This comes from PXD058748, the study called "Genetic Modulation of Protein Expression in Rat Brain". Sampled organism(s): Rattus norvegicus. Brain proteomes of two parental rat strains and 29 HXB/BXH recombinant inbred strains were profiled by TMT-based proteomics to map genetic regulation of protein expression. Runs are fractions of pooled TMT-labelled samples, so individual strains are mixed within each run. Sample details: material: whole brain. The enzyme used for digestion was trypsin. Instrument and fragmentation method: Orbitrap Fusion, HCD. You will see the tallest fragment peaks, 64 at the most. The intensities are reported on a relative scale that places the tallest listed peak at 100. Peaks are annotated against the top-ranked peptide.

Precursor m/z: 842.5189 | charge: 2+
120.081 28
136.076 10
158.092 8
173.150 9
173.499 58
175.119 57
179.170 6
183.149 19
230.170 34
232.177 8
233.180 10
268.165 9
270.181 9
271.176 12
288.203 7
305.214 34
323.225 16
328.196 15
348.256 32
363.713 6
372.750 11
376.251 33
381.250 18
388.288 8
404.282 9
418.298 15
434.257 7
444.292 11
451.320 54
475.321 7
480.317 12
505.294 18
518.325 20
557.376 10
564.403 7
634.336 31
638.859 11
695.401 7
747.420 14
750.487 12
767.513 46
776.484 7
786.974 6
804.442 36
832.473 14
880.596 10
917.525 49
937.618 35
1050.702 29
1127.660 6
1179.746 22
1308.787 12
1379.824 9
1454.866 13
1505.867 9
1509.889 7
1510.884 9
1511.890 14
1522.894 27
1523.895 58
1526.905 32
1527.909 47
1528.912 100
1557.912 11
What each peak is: 175.119 -> y1, 288.203 -> y2, 444.292 -> y4, 557.376 -> y5, 767.513 -> y7, 880.596 -> y8, 937.618 -> y9, 1050.702 -> y10, 1179.746 -> y11, 1308.787 -> y12, 376.251 -> b1, 505.294 -> b2, 634.336 -> b3, 747.420 -> b4, 804.442 -> b5, 917.525 -> b6, 1127.660 -> b8, 158.092 -> y1-NH3, 271.176 -> y2-NH3, 750.487 -> y7-NH3, 348.256 -> a1, 268.165 -> GLP internal, 270.181 -> LGV internal, 381.250 -> LGLP internal, 480.317 -> PILGV internal, 305.214 -> intact tag
First choice: (tmtpro)-AEELGLPILGVLR (very strong, 99%)
PTMs: a TMTpro tag on the N-terminus
Mass error: -1.4 ppm
Cleavages seen: 10 of 12
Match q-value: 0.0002